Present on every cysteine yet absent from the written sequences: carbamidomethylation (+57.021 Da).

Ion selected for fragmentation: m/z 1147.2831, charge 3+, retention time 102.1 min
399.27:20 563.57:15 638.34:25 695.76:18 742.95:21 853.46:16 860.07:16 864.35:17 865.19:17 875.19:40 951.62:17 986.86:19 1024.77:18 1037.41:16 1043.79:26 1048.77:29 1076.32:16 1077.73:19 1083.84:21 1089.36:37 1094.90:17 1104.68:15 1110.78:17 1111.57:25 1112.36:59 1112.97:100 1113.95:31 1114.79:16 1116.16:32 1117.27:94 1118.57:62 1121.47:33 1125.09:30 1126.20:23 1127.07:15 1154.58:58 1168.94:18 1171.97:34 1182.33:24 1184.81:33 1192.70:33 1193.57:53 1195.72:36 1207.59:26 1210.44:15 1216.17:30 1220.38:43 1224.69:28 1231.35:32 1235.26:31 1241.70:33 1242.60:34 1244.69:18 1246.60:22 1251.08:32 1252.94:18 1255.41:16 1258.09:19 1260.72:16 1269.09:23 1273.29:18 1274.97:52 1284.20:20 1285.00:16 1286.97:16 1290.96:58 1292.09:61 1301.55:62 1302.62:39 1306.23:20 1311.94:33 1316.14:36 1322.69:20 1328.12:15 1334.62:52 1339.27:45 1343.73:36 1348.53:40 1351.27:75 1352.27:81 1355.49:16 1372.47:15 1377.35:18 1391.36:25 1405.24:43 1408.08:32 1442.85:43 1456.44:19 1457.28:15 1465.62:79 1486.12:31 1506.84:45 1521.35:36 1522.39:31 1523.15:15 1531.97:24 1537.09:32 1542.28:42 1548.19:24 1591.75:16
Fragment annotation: y24^2 1351.27 | b20^2 1118.57 | y27^2 1521.35 | y21^2 1192.70 | b11 1241.70 | y25^2 1408.08 | y9 1048.77 | y11^2 638.34 | b3 or y3-NH3 399.27 | y17^2 986.86 | y7 864.35 | b12 1355.49 | y4 563.57
Peptide call: (carb)-NQILNLTTDNANILLQIDNARLAADDFRLK (35%)
Measured neutral mass: 3438.827 Da

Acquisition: The sample was sourced from Homo sapiens. Sample conditions: strain: 38HK (HPV38 E6/E7-transformed keratinocytes); material: nuclear protein extract; extract: tandem affinity purification (IgG then calmodulin). Digestion protease: trypsin. Fragmentation: CID; instrument: LTQ Orbitrap Elite. Low-resolution MS/MS; allow 0.5 m/z on fragment masses.